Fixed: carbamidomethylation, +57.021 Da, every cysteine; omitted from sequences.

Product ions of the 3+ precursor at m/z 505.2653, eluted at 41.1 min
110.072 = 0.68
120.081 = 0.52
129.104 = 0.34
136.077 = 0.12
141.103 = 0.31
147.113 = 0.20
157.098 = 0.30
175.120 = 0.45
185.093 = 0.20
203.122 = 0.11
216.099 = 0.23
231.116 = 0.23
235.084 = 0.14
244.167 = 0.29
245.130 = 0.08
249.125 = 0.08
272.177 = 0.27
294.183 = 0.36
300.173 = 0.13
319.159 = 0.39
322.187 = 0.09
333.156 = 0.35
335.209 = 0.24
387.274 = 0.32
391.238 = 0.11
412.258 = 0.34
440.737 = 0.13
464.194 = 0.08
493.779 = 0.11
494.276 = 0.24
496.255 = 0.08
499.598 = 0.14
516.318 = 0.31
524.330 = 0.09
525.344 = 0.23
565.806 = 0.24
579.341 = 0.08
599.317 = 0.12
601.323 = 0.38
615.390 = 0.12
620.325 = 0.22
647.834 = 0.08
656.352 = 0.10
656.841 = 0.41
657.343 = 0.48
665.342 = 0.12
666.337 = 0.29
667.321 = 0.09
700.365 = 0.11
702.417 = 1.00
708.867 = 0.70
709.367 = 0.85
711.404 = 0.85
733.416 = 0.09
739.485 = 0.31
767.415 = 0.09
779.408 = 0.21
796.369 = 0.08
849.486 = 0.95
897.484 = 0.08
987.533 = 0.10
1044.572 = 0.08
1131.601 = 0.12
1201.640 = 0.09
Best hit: PSQASGHFSVELVR
Match probability: 0.99
Elemental formula: C66H104N20O21 | Precursor mass error: +3.7 ppm | Explained intensity: 54% | Protein: PDZ domain-containing protein MAGIX (MAGIX, Q9H6Y5) | Precursor neutral mass: 1512.774 Da | Order taken from the database: S5-G6, L12-V13
Annotated peaks: immonium H 110.072; immonium F 120.081; a2 157.098; y1 175.120; b2 185.093; internal-SQ 216.099; b7++ 333.156; y3 387.274; y8++ 493.779; parent-NH3+++ 499.598; y4 516.318; y10++ 565.806; y11++ 601.323; y5 615.390; y12-H2O++ 656.352; y12-NH3++ 656.841; y12-NH3++ M+1 657.343; y13-NH3++ 700.365; y6 702.417; y13++ 708.867; y13++ M+1 709.367; y7 849.486; y11 1201.640

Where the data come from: Source species: Homo sapiens. Enzyme used for proteolysis: trypsin. Fragmentation by HCD.